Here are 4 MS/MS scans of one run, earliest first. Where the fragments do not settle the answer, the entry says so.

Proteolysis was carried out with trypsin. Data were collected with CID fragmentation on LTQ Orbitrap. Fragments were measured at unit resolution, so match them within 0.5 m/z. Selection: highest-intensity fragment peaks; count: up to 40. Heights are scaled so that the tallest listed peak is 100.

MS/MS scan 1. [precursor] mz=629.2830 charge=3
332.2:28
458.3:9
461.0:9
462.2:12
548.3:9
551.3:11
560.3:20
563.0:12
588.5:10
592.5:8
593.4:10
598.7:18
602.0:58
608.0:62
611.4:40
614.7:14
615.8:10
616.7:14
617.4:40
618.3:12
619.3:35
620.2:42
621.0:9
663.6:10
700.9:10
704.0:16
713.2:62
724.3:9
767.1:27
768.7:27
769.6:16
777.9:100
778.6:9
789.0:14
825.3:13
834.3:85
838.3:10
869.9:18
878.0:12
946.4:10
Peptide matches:
* FIADNGGM(+15.99)VDM(+15.99)DQKQGK (25%)
Measured neutral mass: 1884.827 Da
Annotation: y5+ = 588.5; y12++ = 663.6; y16++ = 869.9; b11++ = 592.5; y3+ or b3+ = 332.2; y14++ or b14++ = 777.9

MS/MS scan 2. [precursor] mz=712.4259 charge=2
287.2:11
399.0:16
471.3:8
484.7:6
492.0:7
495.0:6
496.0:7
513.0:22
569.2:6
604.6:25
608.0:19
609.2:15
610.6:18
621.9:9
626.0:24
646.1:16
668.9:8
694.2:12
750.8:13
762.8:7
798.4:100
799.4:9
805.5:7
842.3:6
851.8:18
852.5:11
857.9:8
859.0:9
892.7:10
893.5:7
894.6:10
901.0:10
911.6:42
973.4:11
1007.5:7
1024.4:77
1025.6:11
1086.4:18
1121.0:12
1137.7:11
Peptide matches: none found
Measured neutral mass: 1422.837 Da

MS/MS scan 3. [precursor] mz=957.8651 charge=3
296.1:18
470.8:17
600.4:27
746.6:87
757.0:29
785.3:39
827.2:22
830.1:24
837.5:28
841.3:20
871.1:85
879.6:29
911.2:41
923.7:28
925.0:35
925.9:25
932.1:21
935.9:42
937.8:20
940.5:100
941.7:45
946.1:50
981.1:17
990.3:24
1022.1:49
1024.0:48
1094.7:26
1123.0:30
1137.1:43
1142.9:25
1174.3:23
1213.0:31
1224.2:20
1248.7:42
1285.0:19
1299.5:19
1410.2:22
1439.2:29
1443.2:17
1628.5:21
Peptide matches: unknown
Measured neutral mass: 2870.573 Da

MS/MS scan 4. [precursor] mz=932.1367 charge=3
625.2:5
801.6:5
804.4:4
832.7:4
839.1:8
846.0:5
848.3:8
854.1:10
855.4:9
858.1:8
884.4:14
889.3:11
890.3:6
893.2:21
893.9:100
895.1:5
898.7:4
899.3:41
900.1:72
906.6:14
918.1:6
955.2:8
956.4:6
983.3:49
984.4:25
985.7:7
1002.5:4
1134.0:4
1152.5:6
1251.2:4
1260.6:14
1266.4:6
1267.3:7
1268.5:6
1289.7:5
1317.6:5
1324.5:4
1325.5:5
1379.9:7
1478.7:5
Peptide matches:
* M(+15.99)KIGVM(+15.99)FGSPETTTGGNALKFYASVR (60%)
Measured neutral mass: 2793.388 Da
Annotation: b7+ = 839.1; a9+ = 955.2; y17++ or b18++ = 906.6; y8+ or b9+ = 983.3